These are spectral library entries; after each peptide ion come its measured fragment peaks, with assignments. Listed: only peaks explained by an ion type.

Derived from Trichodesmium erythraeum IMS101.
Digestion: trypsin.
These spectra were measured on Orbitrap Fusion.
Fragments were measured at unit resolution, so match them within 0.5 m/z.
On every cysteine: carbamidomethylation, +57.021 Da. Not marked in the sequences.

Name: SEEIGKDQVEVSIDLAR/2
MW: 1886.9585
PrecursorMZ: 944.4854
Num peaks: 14
217.04 77 b2
346.11 88 b3
359.23 67 y3
741.34 38 b7-H2O
772.05 45 y14 2+
773.47 46 y7
902.51 52 y8
903.43 37 y8 13C
1001.67 82 y9
1129.49 32 y10
1214.57 30 b11
1244.62 100 y11
1245.58 74 y11 13C
1429.76 33 y13
Confidence: very high

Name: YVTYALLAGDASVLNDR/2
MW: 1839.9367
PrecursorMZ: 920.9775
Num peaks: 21
175.08 38 y1
235.13 66 a2
263.10 25 b2
290.13 44 y2
336.08 15 a3
346.08 37 b3-H2O
364.13 20 b3
517.34 16 y4
703.26 18 y6
774.33 68 y7
775.39 30 y7 13C
889.43 17 y8
946.47 64 y9
947.38 48 y9 13C
1017.46 100 y10
1018.47 54 y10 13C
1130.59 63 y11
1131.56 55 y11 13C
1243.67 42 y12
1244.63 28 y12 13C
1314.65 26 y13
Confidence: very high